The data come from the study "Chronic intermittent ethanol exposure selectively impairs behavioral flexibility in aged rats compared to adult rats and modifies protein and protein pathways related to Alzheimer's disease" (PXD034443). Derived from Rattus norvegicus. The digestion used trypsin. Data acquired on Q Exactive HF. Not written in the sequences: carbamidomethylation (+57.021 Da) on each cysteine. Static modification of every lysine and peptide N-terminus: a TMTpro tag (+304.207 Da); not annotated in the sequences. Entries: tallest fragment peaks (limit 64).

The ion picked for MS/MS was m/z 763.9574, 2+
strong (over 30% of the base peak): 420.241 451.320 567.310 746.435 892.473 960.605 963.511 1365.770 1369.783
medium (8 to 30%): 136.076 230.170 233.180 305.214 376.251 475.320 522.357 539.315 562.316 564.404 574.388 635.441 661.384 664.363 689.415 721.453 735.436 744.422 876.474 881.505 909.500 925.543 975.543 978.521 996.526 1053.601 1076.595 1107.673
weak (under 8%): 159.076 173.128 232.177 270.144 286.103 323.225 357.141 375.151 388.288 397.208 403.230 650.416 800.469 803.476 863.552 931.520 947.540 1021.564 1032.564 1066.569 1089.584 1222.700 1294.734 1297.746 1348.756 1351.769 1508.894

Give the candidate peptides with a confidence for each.
1. DFPVEAIK (confident, 99%)

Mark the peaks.
305.214 tag ion, 397.208 int PVEA, 420.241 b(1), 451.320 y(1), 539.315 a(2), 564.404 y(2), 567.310 b(2), 635.441 y(3), 664.363 b(3), 863.552 y(5), 892.473 b(5), 960.605 y(6), 963.511 b(6), 1076.595 b(7), 1107.673 y(7)